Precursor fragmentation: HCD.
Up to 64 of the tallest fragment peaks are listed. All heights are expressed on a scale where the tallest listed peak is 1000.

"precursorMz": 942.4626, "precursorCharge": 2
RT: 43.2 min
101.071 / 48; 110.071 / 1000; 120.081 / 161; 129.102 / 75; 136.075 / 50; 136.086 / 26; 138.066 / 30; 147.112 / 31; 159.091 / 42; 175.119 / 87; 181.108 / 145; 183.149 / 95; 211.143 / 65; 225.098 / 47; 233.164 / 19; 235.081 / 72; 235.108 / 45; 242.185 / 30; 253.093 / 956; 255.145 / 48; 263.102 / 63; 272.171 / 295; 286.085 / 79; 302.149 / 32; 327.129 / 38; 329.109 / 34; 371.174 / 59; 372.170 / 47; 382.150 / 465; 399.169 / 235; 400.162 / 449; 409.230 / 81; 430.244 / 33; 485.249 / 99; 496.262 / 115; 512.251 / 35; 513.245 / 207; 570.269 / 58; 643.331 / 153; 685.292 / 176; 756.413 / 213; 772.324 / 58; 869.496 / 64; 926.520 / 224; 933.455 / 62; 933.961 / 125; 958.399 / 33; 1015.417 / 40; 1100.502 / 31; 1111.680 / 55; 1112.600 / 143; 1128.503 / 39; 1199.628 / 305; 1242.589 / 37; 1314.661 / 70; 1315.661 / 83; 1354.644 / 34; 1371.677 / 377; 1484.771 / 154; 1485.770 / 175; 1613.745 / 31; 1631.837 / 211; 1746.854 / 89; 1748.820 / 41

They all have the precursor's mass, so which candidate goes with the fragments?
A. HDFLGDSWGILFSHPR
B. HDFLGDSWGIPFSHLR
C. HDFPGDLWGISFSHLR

Pick A, HDFLGDSWGILFSHPR. The matched b and y ions number 24 for A, 20 for B and 6 for C.

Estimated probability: 99%
Labelled peaks:
  110.071 H immonium
  120.081 F immonium
  159.091 W immonium
  175.119 y1
  225.098 a2
  235.081 b2-H2O
  235.108 int(FS)
  253.093 b2
  255.145 y2-NH3
  263.102 int(DF)
  272.171 y2
  372.170 a3
  382.150 b3-H2O
  400.162 b3
  409.230 y3
  485.249 a4
  496.262 y4
  513.245 b4
  570.269 b5
  643.331 y5
  685.292 b6
  756.413 y6
  772.324 b7
  869.496 y7
  926.520 y8
  933.455 p-H2O(2+)
  933.961 p-H2O(2+) 13C
  958.399 b8
  1015.417 b9
  1112.600 y9
  1128.503 b10
  1199.628 y10
  1314.661 y11
  1315.661 y11 13C
  1354.644 y12-NH3
  1371.677 y12
  1484.771 y13
  1485.770 y13 13C
  1631.837 y14
  1746.854 y15